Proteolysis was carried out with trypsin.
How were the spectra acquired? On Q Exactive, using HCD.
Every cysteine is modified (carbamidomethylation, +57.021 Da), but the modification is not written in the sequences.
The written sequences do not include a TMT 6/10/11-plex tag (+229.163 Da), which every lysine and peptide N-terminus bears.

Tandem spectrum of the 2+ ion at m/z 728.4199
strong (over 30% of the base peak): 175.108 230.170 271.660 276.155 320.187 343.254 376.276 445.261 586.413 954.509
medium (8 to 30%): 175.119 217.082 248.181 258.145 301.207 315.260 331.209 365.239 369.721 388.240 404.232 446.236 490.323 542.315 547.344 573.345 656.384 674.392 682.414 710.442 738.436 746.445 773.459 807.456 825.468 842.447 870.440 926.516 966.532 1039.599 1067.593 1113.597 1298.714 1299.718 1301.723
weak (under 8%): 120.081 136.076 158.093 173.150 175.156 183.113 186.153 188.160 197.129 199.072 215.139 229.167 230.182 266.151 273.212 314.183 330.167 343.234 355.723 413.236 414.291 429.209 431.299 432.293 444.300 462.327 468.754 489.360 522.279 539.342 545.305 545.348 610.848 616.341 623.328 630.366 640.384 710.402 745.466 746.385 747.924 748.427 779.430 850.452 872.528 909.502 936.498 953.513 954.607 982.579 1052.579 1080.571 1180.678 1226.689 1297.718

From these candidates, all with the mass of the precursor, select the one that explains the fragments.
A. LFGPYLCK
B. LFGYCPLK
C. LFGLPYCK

Which one? B, LFGYCPLK. b and y ions matched in the spectrum: 9 for A, 13 for B and 8 for C.

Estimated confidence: strong, 90%
Explained peaks: 120.081 [Imm-F]; 136.076 [Imm-Y]; 230.170 [whole tag]; 315.260 [a1]; 343.254 [b1]; 376.276 [y1]; 462.327 [a2]; 489.360 [y2]; 490.323 [b2]; 547.344 [b3]; 586.413 [y3]; 682.414 [a4]; 710.402 [b4]; 746.445 [y4]; 842.447 [a5]; 870.440 [b5]; 909.502 [y5]; 966.532 [y6]; 1052.579 [a7]; 1080.571 [b7]; 1113.597 [y7]